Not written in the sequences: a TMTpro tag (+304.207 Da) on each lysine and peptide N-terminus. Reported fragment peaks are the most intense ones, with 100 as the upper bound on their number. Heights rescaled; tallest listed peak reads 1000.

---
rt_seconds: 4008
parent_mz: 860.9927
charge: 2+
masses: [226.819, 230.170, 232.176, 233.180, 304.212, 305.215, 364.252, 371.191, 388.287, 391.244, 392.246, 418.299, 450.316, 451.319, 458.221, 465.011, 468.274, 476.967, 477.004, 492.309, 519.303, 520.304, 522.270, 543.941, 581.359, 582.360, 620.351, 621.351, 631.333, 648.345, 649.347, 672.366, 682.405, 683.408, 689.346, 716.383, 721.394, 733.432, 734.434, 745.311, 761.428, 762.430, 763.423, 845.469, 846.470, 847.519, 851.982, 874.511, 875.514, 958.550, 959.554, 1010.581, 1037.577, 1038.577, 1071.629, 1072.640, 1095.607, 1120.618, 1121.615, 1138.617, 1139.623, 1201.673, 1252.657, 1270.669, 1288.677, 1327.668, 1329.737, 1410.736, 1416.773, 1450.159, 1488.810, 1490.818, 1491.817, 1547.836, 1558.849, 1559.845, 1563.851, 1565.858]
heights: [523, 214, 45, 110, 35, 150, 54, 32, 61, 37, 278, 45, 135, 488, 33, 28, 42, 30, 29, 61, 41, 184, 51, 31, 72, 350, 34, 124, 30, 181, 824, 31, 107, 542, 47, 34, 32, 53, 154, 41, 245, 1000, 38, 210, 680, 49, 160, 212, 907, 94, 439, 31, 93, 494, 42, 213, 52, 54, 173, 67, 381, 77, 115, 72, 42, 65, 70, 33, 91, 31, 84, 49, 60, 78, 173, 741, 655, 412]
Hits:
1. SQEIIYTMK	secure, 99%
Elemental formula: C65[13C]14H131N13[15N]4O22S | Share of listed intensity explained: 59% | Backbone bonds with an ion: 8 of 8 | Source protein: Energy-dependent translational throttle protein EttA (ettA, Q6MNC7) | Residues: 2-10 | Species: Bdellovibrio bacteriovorus | Measured neutral mass: 1719.971 Da
Assigned peaks:
m/z 305.215: whole tag
m/z 364.252: a1
m/z 371.191: int. QEI
m/z 392.246: b1
m/z 451.319: y1
m/z 492.309: a2
m/z 520.304: b2
m/z 582.360: y2
m/z 621.351: a3
m/z 631.333: b3-H2O
m/z 649.347: b3
m/z 683.408: y3
m/z 734.434: a4
m/z 762.430: b4
m/z 846.470: y4
m/z 847.519: a5
m/z 851.982: p-H2O++
m/z 875.514: b5
m/z 959.554: y5
m/z 1010.581: a6
m/z 1038.577: b6
m/z 1072.640: y6
m/z 1121.615: b7-H2O
m/z 1139.623: b7
m/z 1201.673: y7
m/z 1252.657: b8-H2O
m/z 1270.669: b8
m/z 1329.737: y8

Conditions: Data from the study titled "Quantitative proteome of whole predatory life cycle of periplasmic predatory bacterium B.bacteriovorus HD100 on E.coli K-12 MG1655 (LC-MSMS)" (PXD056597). The sample was sourced from Bdellovibrio bacteriovorus HD100. Conditions of this sample: strain: HD100 and K-12 MG1655; material: cell pellet; genotype: wild type; medium: Ca/HEPES buffer. Protein cleavage by trypsin. Measurements were performed with Orbitrap Fusion Lumos as the instrument.